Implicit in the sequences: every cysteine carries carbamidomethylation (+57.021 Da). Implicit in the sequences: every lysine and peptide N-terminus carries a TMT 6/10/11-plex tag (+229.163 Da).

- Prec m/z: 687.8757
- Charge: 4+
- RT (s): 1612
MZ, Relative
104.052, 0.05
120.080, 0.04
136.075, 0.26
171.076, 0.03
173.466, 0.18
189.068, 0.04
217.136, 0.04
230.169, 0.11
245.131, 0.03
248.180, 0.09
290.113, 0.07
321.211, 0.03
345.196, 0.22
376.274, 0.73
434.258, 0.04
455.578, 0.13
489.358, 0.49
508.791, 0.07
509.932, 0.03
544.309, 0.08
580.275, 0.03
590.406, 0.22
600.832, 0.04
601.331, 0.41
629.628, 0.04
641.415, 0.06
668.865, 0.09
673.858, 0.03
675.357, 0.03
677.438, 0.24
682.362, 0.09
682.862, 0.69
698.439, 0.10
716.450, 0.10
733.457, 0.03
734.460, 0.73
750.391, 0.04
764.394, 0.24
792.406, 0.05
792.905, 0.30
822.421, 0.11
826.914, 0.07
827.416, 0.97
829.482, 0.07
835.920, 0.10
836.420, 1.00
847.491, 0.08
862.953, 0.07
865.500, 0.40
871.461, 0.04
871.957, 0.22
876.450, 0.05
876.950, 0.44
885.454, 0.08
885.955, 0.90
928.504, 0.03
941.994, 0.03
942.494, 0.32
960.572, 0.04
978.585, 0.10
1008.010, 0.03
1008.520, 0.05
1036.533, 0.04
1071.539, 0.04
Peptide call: N(deam)GKQEANYYGSVIMGSTIK
Confidence in the match: secure, 99%
Other contenders: n/a
Mods: deamidation on N1
Chemical formula: C113[13C]12H201N26[15N]3O37S
Matched intensity: 82%
Backbone bonds with an ion: 15 of 18
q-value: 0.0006
Species: Chaetomium thermophilum
Neutral mass: 2747.474 Da
Order not fixed by the main ion series: G2-E5
Fragment annotation: 836.420: b11++, 827.416: b11-H2O++, 885.955: b12++, 376.274: y1, 734.460: y5, 682.862: b8++, 489.358: y2, 876.950: b12-H2O++, 601.331: b7++, 865.500: y6, 942.494: b13++, 792.905: b10++, 136.075: immonium Y, 764.394: b9++, 677.438: y4, 345.196: b1, 590.406: y3, 230.169: tag ion, 978.585: y7, 716.450: y5-H2O, 847.491: y6-H2O, 544.309: b6++, 508.791: b5++, 104.052: immonium M, 1008.520: b14++ isotope, 1036.533: b15++, 189.068: int(MG), 1071.539: b16-NH3++, 960.572: y7-H2O, 217.136: int(IM-CO), 245.131: int(IM), 1008.010: b14++, 673.858: b8-H2O++

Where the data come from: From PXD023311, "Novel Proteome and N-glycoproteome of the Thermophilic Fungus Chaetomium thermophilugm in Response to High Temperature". Organism(s): Thermochaetoides thermophila. Recorded for this sample: strain: CGMCC 3.17990; material: mycelium; medium: CCM medium; time: 3 days growth; temperature: 30, 50 and 55 °C mixed in one TMT set; fraction: 12. Enzyme used for proteolysis: trypsin. Recorded with HCD fragmentation (instrument: Q Exactive Plus).